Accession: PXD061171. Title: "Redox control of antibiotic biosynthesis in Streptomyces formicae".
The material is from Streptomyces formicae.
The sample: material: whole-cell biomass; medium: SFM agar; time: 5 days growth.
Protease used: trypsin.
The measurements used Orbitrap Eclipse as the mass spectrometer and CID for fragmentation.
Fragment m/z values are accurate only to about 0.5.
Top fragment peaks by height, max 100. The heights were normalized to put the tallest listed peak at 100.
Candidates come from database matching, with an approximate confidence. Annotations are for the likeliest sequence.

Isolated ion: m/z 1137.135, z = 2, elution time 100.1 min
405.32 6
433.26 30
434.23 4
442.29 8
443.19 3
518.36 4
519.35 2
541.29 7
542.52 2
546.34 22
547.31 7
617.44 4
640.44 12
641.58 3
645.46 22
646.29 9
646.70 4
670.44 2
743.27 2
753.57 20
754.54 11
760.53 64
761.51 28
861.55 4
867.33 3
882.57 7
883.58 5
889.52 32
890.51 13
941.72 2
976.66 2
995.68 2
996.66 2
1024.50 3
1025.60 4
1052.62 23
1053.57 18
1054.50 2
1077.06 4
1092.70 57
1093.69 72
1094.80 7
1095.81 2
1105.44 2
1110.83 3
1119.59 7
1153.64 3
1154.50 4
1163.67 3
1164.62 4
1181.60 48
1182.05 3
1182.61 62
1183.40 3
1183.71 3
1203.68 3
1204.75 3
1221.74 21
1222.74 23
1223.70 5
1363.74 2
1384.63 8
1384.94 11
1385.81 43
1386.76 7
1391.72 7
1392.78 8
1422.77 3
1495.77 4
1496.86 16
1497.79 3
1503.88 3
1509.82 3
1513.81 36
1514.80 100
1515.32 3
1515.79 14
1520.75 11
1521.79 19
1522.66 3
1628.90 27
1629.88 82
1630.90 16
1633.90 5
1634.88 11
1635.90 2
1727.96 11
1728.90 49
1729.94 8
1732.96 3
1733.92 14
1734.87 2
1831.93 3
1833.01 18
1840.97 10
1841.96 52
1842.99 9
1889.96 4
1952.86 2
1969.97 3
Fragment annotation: y4 = 442.29, y5 +V = 541.29, y6 +V = 640.44, y7 +I = 753.57, y8 +E = 882.57, y9 +I = 995.68, y10 +P = 1092.70, y11 +E = 1221.74, y12 +Y = 1384.94, y13 +E = 1513.81, y14 +D = 1628.90, y15 +V = 1727.96, y16 +L = 1840.97, b1 +[+304.2071]-Q = 433.26, b2 +L = 546.34, b3 +V = 645.46, b4 +D = 760.53, b5 +E = 889.52, b6 +Y = 1052.62, b7 +E = 1181.60, b9 +PI = 1391.72, b10 +E = 1520.75, b11 +I = 1633.90, b12 +V = 1732.96, b13 +V = 1831.93, y11-H2O = 1203.68, y13-H2O = 1495.77, y13-NH3 = 1496.86, b7-H2O = 1163.67, b7-NH3 = 1164.62, b10-NH3 = 1503.88, a1 = 405.32, a2 = 518.36, a3 = 617.44, a5 = 861.55, a6 = 1024.50, a7 = 1153.64, a9 = 1363.74, b1 13C = 434.23, y4 13C = 443.19, b2 13C = 547.31, y6 13C = 641.58, b3 13C = 646.29, y7 13C = 754.54, b4 13C = 761.51, b5 13C = 890.51, b6 13C = 1053.57, y13-NH3 13C = 1497.79
Peptide call: [+304.2071]-QLVDEYEPIEIVVGLPR
Conf.: very strong
Other candidates: none found
Chemical formula: C98[13C]7H170N22[15N]2O31
Calculated mass: 2272.2639 Da
Intensity explained: 48%
Cleavages seen: 13 of 16
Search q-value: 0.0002
Protein match: Putative pre-16S rRNA nuclease (KY5_1282c, A0A291Q3G0)
Residues: 55-71
Organism: Streptomyces formicae
Precursor neutral mass: 2272.255 Da